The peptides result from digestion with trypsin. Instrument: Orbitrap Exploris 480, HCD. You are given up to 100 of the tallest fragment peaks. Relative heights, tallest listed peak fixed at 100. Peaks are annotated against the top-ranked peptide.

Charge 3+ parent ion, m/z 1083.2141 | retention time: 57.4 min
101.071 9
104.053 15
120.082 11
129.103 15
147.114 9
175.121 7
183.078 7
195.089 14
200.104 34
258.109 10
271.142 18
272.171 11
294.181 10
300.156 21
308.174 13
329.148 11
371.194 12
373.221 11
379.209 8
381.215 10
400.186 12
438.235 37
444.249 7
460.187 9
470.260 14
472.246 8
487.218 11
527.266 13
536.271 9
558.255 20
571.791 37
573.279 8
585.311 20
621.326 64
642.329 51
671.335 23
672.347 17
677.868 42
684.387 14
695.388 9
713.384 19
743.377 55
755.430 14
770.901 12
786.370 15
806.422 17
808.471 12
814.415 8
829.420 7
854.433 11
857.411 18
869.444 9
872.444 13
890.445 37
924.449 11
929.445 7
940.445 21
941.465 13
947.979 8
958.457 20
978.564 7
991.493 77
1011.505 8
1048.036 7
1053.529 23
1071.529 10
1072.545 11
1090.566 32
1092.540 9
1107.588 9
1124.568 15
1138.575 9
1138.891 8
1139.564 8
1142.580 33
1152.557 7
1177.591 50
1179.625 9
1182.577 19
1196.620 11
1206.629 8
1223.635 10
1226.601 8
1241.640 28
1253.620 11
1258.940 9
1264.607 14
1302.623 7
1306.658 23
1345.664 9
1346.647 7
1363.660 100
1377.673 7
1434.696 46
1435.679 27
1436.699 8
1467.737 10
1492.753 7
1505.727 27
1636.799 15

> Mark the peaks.
101.071 [Q immonium], 104.053 [M immonium], 120.082 [F immonium], 129.103 [y1-H2O], 147.114 [y1], 183.078 [b2-NH3], 200.104 [b2], 258.109 [int(ADA)], 271.142 [b3], 294.181 [y2], 300.156 [int(ALD)], 329.148 [int(QAE)], 371.194 [int(ALDA)], 381.215 [y3], 400.186 [b4], 438.235 [y4], 487.218 [b5], 558.255 [b6], 585.311 [y5], 642.329 [y6], 671.335 [b7], 743.377 [y7], 786.370 [b8], 857.411 [b9], 872.444 [y8-H2O], 890.445 [y8], 940.445 [b10-H2O], 958.457 [b10], 991.493 [y9], 1053.529 [y21++], 1071.529 [b11], 1072.545 [y10-H2O], 1090.566 [y10], 1124.568 [b12-H2O], 1142.580 [b12], 1177.591 [y11], 1223.635 [b13-H2O], 1241.640 [b13], 1306.658 [y12], 1345.664 [y27++], 1346.647 [y13-NH3], 1363.660 [y13], 1434.696 [y14], 1505.727 [y15], 1636.799 [y16]

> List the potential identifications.
AQAESALDATIAVLADAMAAGESVTFTGFGSFK [90%]

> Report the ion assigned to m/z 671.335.
That peak, m/z 671.335, is b7: the first 7 residues (AQAESAL), charge 1+.

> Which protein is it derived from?
DNA-binding protein HU (hup-2, Q72E15, Nitratidesulfovibrio vulgaris), residues 20 to 52.